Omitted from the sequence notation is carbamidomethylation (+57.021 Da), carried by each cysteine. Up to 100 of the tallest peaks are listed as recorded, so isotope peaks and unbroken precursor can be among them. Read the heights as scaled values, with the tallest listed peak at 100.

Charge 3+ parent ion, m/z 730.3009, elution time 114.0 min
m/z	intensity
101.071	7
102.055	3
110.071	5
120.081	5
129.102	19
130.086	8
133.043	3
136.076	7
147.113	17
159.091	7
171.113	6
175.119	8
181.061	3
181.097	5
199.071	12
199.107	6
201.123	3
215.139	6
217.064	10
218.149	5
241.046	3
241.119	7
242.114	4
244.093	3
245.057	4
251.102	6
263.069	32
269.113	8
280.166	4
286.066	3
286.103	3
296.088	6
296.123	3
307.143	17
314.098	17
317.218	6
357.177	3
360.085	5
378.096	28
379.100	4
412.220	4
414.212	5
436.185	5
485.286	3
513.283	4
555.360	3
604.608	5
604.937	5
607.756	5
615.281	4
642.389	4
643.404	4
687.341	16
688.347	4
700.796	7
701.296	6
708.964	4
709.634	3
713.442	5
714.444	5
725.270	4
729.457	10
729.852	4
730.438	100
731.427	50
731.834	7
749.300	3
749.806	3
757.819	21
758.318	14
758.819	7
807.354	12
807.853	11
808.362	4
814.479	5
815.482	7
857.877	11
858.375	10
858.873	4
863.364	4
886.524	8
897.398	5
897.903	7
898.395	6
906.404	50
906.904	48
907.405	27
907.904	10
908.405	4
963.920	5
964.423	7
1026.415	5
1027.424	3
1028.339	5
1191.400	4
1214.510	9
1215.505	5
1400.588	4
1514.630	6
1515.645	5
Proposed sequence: M(ox)DDPTVNWSNERYEECK [high]
Mods: oxidation on M1; Calculated mass: 2187.8837 Da; Precursor error: -1.3 ppm; Backbone bonds with an ion: 10 of 16; Source protein: Eukaryotic peptide chain release factor GTP-binding subunit ERF3A (GSPT1, P15170); Measured neutral mass: 2187.881 Da; Residues the ladder does not order: M1-D2, S9-E14
Peak annotations:
- y14++, 906.404
- y14++ iso1, 906.904
- b2, 263.069
- b3, 378.096
- y14++ iso2, 907.405
- y11++, 757.819
- y1-H2O, 129.102
- y2, 307.143
- y1, 147.113
- b3-CH4SO, 314.098
- y11++ iso1, 758.318
- b2-CH4SO, 199.071
- y12++, 807.354
- y12++ iso1, 807.853
- y13++, 857.877
- y14++ iso3, 907.904
- y13++ iso1, 858.375
- y9, 1214.510
- y1-NH3, 130.086
- y14-H2O++ iso1, 897.903
- y10++, 700.796
- y11++ iso2, 758.819
- Y immonium, 136.076
- W immonium, 159.091
- y15++ iso1, 964.423
- y10++ iso1, 701.296
- internal PT, 199.107
- internal PT-CO, 171.113
- y11, 1514.630
- b3-H2O, 360.085
- internal PT-H2O, 181.097
- y14+++, 604.608
- y15++, 963.920
- y3, 436.185
- y14+++ iso1, 604.937
- y14-H2O++, 897.398
- y9++, 607.756
- y9 iso1, 1215.505
- y11 iso1, 1515.645
- b2-H2O, 245.057
- b3 iso1, 379.100
- internal PTVN, 412.220
- y10, 1400.588
- prec-CH4SO+++, 708.964
- y13++ iso2, 858.873
- internal TV, 201.123
- internal NE, 244.093
- E immonium, 102.055
- y11-NH3++ iso1, 749.806
- y11-NH3++, 749.300
- C(cam) immonium, 133.043

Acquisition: Sample species: Homo sapiens. Sample details: material: cell line; strain: PEO4. For digestion, trypsin was used. Fragmented by HCD.